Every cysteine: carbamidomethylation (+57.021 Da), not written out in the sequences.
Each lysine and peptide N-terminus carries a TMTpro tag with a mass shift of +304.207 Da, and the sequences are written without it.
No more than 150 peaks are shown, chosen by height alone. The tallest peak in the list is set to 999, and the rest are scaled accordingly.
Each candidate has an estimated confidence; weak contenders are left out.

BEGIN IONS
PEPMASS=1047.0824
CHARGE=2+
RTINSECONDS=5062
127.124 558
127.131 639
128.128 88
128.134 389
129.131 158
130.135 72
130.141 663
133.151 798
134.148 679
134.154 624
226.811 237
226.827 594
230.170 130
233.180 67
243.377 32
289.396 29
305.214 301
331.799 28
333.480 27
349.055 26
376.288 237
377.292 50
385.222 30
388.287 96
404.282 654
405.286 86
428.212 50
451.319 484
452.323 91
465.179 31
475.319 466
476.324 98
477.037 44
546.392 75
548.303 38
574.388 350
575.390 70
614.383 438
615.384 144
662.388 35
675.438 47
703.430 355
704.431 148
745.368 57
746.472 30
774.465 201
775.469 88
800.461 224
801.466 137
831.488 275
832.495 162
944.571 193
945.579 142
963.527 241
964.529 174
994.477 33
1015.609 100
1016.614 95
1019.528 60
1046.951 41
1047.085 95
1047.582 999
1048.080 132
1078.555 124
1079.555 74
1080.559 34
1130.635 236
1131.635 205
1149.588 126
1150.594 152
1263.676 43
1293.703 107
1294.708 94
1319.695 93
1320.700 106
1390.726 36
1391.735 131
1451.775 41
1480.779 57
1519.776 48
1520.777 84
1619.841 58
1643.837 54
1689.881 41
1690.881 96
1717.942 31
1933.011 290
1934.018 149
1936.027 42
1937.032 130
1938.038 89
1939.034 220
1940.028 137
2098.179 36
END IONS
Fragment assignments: y(1) at 451.319, y(2) at 614.383, y(3) at 800.461, y(4) at 963.527, y(5) at 1078.555, y(6) at 1149.588, y(8) at 1319.695, y(9) at 1390.726, y(10) at 1519.776, y(12) at 1689.881, b(1) at 404.282, b(2) at 475.319, b(3) at 574.388, b(4) at 703.430, b(5) at 774.465, b(6) at 831.488, b(7) at 944.571, b(8) at 1015.609, b(9) at 1130.635, b(10) at 1293.703, a(1) at 376.288, a(3) at 546.392, a(4) at 675.438, a(5) at 746.472, precursor²⁺ at 1047.085, internal DYW at 465.179, tag ion at 305.214, reporter at 127.124, reporter at 127.131, reporter at 128.128, reporter at 128.134, reporter at 129.131, reporter at 130.135, reporter at 130.141, reporter at 133.151, reporter at 134.148, reporter at 134.154, a(1) isotope at 377.292, b(1) isotope at 405.286, y(1) isotope at 452.323, b(2) isotope at 476.324, b(3) isotope at 575.390, y(2) isotope at 615.384, b(4) isotope at 704.431, b(5) isotope at 775.469, y(3) isotope at 801.466, b(6) isotope at 832.495, b(7) isotope at 945.579, y(4) isotope at 964.529, b(8) isotope at 1016.614, y(5) isotope at 1079.555, y(5) 2nd isotope at 1080.559, b(9) isotope at 1131.635, y(6) isotope at 1150.594, b(10) isotope at 1294.708, y(8) isotope at 1320.700, y(10) isotope at 1520.777
Peptide candidates:
1. VAVEAGIADYWYK, 99%
Modifications: only the fixed ones; Chemical formula: C87[13C]14H151N17[15N]4O26; Calculated monoisotopic mass: 2092.1490 Da; Bond coverage: 12 of 12

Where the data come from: Digest: trypsin. Instrument = Orbitrap Fusion Lumos.